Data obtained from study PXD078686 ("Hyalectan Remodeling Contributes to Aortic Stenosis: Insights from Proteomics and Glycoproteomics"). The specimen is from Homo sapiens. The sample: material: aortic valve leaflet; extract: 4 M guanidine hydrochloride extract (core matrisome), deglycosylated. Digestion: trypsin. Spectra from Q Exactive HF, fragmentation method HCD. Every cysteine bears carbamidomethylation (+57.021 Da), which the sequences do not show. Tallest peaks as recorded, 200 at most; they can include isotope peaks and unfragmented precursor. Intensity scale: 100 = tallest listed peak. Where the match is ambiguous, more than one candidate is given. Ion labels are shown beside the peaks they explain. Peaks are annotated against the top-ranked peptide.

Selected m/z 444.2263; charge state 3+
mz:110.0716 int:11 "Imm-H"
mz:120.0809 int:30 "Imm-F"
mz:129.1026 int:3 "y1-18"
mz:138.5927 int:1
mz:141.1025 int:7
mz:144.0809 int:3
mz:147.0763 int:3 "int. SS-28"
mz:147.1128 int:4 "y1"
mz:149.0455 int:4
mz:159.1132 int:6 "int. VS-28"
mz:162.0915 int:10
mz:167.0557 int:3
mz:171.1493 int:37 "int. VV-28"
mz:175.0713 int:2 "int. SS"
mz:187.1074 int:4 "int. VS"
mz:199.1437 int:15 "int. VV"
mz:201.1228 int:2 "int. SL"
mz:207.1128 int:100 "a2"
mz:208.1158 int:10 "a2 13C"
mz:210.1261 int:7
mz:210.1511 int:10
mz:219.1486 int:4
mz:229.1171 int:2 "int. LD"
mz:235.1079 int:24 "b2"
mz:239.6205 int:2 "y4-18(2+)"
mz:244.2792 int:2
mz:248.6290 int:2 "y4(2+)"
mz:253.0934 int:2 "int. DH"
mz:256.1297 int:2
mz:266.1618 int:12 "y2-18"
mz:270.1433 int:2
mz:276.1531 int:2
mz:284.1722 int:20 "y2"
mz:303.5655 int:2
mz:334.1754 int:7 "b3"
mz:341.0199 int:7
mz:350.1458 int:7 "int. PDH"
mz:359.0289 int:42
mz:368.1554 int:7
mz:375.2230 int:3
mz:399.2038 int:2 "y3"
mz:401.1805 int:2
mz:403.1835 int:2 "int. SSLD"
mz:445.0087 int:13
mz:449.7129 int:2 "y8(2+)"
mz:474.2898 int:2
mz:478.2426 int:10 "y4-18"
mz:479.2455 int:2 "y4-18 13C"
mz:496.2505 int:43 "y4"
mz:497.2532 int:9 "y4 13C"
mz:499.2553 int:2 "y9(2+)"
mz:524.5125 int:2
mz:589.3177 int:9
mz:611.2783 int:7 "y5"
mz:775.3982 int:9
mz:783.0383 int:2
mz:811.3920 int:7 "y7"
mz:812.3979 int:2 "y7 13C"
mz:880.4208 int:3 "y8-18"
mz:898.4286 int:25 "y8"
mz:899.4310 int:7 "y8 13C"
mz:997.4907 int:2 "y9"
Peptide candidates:
* SFVVSSLDPDHK [very strong]
Mods: none | Error: +0.4 ppm | Share of listed intensity explained: 74% | Backbone bonds with an ion: 9 of 11 | Order not fixed by the main ion series: S1-F2, S6-L7